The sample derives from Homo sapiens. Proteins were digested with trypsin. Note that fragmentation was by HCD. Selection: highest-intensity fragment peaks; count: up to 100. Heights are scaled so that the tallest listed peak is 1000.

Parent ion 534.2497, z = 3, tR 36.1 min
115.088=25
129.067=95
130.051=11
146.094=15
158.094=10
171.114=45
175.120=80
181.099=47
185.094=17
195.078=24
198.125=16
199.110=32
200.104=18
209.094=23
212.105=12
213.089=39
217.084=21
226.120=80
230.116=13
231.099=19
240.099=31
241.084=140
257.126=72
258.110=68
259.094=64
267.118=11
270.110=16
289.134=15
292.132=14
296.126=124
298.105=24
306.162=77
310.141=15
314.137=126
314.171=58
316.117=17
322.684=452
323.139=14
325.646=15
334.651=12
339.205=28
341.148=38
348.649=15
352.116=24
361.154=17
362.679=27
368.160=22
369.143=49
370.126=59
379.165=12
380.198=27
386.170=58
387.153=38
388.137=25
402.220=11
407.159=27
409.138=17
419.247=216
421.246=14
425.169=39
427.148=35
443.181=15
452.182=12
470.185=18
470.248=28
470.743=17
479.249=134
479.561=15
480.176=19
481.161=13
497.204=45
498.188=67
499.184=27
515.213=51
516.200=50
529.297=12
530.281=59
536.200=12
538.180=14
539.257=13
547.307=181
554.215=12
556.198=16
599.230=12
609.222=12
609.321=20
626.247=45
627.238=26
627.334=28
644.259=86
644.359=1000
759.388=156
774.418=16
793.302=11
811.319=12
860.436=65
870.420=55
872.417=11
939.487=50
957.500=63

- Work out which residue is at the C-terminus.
  R, that is, arginine.

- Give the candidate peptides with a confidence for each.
  GAQEEEPTDPQLMR, 99%

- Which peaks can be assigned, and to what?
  {"175.120": "y1", "306.162": "y2", "419.247": "y3", "547.307": "y4", "644.359": "y5", "322.684": "y5++", "759.388": "y6", "380.198": "y6++", "860.436": "y7", "479.249": "y8++", "129.067": "b2", "257.126": "b3", "386.170": "b4", "515.213": "b5", "644.259": "b6", "158.094": "y1-NH3", "289.134": "y2-NH3", "402.220": "y3-NH3", "529.297": "y4-H2O", "530.281": "y4-NH3", "627.334": "y5-NH3", "314.171": "y5-NH3++", "939.487": "y8-H2O", "470.248": "y8-H2O++", "240.099": "b3-NH3", "368.160": "b4-H2O", "369.143": "b4-NH3", "497.204": "b5-H2O", "498.188": "b5-NH3", "626.247": "b6-H2O", "171.114": "internal PT-CO", "181.099": "internal PT-H2O", "185.094": "internal DP-CO", "198.125": "internal PQ-CO", "199.110": "internal PT", "200.104": "internal AQ", "213.089": "internal DP", "217.084": "internal TD", "226.120": "internal PQ", "230.116": "internal QE-CO", "231.099": "internal EE-CO", "241.084": "internal EE-H2O", "258.110": "internal QE", "259.094": "internal EE", "296.126": "internal PTD-H2O", "314.137": "internal PTD", "339.205": "internal PQL", "341.148": "internal DPQ", "370.126": "internal EEE-H2O", "387.153": "internal QEE", "388.137": "internal EEE", "443.181": "internal EPTD", "516.200": "internal QEEE"}

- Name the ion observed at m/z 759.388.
  The ion observed at m/z 759.388 is y6. It represents the last 6 residues (DPQLMR), charge 1+.

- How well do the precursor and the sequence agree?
  Calculated m/z: 534.2472; error: +4.6 ppm.

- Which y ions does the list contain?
  y1, y2, y3, y4, y5, y6, y7 and y8.

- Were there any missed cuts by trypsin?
  No site was missed.